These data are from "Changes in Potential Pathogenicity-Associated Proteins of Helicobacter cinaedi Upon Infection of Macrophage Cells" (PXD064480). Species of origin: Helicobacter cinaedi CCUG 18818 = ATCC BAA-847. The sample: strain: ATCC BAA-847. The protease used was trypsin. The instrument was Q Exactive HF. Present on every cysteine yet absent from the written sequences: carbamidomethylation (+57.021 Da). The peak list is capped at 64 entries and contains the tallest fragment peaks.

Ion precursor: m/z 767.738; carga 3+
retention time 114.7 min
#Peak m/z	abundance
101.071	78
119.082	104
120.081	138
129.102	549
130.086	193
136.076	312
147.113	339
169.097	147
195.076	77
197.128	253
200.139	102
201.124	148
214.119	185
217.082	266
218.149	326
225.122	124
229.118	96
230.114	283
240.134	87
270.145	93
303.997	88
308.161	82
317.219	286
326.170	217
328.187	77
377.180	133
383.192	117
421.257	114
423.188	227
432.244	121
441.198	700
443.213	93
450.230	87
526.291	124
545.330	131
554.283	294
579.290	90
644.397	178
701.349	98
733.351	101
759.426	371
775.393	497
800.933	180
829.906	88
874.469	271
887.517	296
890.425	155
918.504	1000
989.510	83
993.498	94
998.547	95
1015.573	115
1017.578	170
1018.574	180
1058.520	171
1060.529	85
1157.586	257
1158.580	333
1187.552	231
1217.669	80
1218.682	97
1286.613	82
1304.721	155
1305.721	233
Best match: (pyro)-QITDLFNKDEVQKDVLDVAK
How sure: almost certain
PTMs: cyclisation to pyroglutamate on the N-terminus; Chemical formula: C102H165N25O35; Explained intensity: 55%; Taxon: Helicobacter cinaedi; Precursor neutral mass: 2300.192 Da; Order not fixed by the main ion series: Q1-I2, N7-D9
Peak assignments:
Imm-Q 101.07
Imm-F 120.08
y1-H2O 129.10
y1-NH3 130.09
y1 147.11
a2 197.13
y2-H2O 200.14
y2-NH3 201.12
int(TD) 217.08
y2 218.15
b2 225.12
int(DL) 229.12
b3-H2O 308.16
y3 317.22
b3 326.17
int(DVL) 328.19
b4-H2O 423.19
y4 432.24
b4 441.20
int(DVLD) 443.21
y5 545.33
b5 554.28
y6 644.40
b6 701.35
y7 759.43
y14(2+) 800.93
y15(2+) 874.47
y8 887.52
y9-NH3 998.55
y9 1015.57
b9 1058.52
b10 1187.55
b11 1286.61